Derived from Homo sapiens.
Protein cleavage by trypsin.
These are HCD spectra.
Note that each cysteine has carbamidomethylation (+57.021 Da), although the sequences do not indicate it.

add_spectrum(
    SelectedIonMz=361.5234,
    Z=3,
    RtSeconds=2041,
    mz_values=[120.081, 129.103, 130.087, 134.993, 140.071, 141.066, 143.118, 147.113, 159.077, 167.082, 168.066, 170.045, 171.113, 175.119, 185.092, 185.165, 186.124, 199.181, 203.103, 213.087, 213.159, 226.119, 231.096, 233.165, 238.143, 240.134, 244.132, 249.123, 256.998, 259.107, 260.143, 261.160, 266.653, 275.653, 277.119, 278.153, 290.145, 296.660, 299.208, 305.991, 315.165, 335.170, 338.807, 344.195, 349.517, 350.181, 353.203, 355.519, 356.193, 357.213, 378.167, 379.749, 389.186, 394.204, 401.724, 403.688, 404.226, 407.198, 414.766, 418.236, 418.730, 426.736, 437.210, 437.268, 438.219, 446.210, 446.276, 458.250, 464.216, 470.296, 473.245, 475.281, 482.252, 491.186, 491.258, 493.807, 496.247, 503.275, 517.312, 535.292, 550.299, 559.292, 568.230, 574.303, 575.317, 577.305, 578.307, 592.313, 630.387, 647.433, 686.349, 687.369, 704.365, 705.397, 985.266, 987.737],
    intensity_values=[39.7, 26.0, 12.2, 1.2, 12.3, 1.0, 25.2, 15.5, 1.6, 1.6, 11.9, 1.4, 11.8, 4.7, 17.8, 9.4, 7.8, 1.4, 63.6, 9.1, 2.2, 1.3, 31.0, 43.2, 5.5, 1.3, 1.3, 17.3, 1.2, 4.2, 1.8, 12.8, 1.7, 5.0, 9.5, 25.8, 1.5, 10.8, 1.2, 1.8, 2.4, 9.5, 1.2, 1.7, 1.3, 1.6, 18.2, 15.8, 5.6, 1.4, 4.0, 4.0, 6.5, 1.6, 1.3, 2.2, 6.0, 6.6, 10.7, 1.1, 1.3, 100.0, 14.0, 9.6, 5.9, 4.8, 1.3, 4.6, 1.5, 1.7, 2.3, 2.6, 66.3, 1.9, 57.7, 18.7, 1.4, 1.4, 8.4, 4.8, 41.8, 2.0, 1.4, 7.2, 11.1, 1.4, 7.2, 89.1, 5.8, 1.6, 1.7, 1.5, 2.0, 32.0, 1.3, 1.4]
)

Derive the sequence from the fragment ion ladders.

Neutral precursor mass: 1081.548 Da, from m/z 361.5234 at charge 3+.

We read the y series from the C-terminus, starting from water plus a proton (19.018):
y1 147.113: +128.095 = K
y2 278.153: +131.040 = M
y3 407.198: +129.045 = E
y4 535.292: +128.094 = K
y5 592.313: +57.021 = G
y6 705.397: +113.084 = L/I
From the final y ion to the whole peptide (MH+): 377.16 = unidentified residues

Here is the b series, read from the N-terminus and starting from a proton (1.007):
b2 231.096: +230.089 = perhaps E + T (order unknown)
b3 378.167: +147.071 = F

Result: [230.089]FLGKEMK, incomplete where a mass is shown. Any L could be I.

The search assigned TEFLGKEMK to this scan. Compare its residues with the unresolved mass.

The gap of 230.089 is TE, calculated 230.090.
Total: 1081.548 Da calculated, 1081.548 Da from the precursor.

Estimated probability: 99%
Ions assigned: 120.081 (F immonium); 129.103 (y1-18); 130.087 (y1-17); 143.118 (int(LG-28)); 147.113 (y1); 171.113 (int(LG)); 186.124 (int(GK)); 203.103 (a2); 213.087 (b2-18); 231.096 (b2); 233.165 (int(FL-28)); 249.123 (int(EF-28)); 259.107 (int(EF-18)); 260.143 (y2-18); 261.160 (int(FL)); 277.119 (int(EF)); 278.153 (y2); 296.660 (y5^2); 299.208 (int(LGK)); 315.165 (int(GKE)); 344.195 (y6-18^2); 353.203 (y6^2); 355.519 (precursor-18^3); 378.167 (b3); 389.186 (y3-18); 394.204 (b7-18^2); 407.198 (y3); 426.736 (y7^2); 446.210 (int(GKEM)); 446.276 (int(FLGK)); 473.245 (b4-18); 482.252 (y8-18^2); 535.292 (y4); 574.303 (y5-18); 592.313 (y5); 705.397 (y6)